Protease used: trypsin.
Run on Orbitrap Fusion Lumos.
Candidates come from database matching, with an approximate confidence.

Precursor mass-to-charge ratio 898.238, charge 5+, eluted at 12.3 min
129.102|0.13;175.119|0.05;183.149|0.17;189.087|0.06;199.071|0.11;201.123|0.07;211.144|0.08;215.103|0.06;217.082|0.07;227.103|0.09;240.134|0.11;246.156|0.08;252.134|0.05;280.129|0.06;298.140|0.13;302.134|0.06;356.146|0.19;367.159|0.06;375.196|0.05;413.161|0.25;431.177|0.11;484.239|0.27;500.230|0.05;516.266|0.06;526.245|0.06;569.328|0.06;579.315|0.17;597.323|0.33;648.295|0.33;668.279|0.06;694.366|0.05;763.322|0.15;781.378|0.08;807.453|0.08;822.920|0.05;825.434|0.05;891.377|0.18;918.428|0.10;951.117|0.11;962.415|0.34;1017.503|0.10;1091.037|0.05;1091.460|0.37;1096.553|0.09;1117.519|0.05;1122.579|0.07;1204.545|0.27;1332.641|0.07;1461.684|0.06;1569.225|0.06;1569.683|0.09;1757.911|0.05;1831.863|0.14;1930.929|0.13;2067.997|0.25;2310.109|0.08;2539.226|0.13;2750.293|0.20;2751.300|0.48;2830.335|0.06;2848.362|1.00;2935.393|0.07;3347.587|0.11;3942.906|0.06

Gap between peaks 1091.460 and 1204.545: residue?
For a gap of 113.085, the match is leucine or isoleucine (L/I), with residue mass 113.084.

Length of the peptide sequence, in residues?
Peptide length = 40 residues.

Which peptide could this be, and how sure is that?
ESVDLPEEKLPISDSPPDTQEIHVIEQEKLEAQDSGEEAR - 0.99

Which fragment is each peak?
175.119 = y1+ | 183.149 = int(LP-CO) | 189.087 = a2+ | 199.071 = b2-H2O+ | 201.123 = int(IS) | 211.144 = int(LP) | 215.103 = int(VD) | 217.082 = b2+ | 227.103 = int(PE) | 246.156 = y2+ | 298.140 = b3-H2O+ | 302.134 = int(SVD) | 356.146 = int(PEE) | 375.196 = y3+ | 431.177 = b4+ | 484.239 = int(PEEK) | 526.245 = b5-H2O+ | 597.323 = int(PEEKL) | 648.295 = y6+ | 763.322 = y7+ | 891.377 = y8+ | 962.415 = y9+ | 1091.037 = y19++ | 1091.460 = y10+ | 1204.545 = y11+ | 1332.641 = y12+ | 1461.684 = y13+ | 1569.225 = y28++ | 1831.863 = y16+ | 1930.929 = y17+ | 2067.997 = y18+ | 2310.109 = y20+ | 2539.226 = y22+ | 2751.300 = y24+ | 2830.335 = y25-H2O+ | 2848.362 = y25+ | 2935.393 = y26+ | 3347.587 = y30+

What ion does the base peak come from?
The ion observed at m/z 2848.362 is y25+. It represents the last 25 residues (PPDTQEIHVIEQEKLEAQDSGEEAR), charge 1+.